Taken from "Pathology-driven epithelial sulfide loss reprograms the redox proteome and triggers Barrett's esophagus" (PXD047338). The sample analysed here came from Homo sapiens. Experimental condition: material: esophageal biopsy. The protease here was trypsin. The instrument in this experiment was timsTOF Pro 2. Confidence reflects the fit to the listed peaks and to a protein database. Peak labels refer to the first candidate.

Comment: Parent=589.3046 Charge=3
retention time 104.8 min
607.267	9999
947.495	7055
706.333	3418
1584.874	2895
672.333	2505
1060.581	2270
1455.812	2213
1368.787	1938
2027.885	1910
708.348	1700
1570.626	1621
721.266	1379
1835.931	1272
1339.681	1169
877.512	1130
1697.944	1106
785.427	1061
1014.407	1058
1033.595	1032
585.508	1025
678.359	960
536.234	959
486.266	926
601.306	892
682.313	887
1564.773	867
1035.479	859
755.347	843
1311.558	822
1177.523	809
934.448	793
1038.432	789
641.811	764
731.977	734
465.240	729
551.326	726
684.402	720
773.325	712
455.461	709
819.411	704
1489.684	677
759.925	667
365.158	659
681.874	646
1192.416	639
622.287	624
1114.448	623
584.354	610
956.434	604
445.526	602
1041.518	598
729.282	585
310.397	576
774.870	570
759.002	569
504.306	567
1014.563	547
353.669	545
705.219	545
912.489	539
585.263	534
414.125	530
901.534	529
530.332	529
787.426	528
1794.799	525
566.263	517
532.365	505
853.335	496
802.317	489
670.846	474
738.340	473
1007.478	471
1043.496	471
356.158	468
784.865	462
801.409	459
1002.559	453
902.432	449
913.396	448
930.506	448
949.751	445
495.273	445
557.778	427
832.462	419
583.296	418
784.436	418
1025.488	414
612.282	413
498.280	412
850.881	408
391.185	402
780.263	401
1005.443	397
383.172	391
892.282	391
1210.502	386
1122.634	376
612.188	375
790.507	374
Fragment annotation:
ion	m/z
y_5	607.267
y_6 +V	706.333
y_6^2	353.669
y_7 +L	819.411
y_8 +D	934.448
y_9 +T	1035.479
b_5	584.354
b_7 +FT	832.462
b_8 +D	947.495
b_9 +L	1060.581
y_7-H2O	801.409
b_8-H2O^2	465.240
p-H2O^3	583.296
First choice: KVGWIFTDLVSEDTR
Probability correct: 90%
Runners-up: none found
Share of listed intensity explained: 30%
Cleavages seen: 6 of 14
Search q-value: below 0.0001
Source protein: Nuclear protein localization protein 4 homolog (NPLOC4, Q8TAT6)
Residues: 307-321
Residues the ladder does not order: K1-I5, S11-R15